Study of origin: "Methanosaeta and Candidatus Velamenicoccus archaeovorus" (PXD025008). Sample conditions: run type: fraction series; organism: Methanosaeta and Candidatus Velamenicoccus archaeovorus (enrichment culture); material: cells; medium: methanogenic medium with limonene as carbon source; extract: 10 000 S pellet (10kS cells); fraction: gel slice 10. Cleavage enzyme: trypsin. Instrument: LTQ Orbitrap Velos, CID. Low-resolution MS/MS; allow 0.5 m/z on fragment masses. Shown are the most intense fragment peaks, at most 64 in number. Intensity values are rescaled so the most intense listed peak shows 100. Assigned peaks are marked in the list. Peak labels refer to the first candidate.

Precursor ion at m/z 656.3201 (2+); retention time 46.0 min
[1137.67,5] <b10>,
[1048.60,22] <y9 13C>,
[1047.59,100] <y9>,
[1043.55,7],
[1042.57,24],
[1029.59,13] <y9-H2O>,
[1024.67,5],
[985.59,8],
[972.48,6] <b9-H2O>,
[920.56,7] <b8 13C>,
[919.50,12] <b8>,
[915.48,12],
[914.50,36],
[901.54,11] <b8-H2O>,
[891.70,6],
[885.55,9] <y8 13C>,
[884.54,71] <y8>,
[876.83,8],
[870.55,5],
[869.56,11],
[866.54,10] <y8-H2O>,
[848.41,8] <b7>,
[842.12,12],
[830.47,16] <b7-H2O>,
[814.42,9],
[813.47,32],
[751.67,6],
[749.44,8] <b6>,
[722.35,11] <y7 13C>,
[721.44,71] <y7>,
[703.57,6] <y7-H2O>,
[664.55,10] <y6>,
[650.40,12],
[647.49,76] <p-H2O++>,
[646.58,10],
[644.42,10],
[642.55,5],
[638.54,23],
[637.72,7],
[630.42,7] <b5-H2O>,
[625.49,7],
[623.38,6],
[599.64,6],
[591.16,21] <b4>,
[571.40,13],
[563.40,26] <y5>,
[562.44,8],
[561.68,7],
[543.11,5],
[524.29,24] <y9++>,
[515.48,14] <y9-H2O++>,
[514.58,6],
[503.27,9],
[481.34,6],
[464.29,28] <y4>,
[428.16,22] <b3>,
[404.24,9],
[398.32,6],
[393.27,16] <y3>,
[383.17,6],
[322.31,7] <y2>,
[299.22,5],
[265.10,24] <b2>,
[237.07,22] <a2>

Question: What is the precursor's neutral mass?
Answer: By the relation M = (m/z − 1.00728) × 2, M is 1310.626 Da.

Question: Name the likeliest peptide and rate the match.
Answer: TYYYGTVAAFR - firm, 99%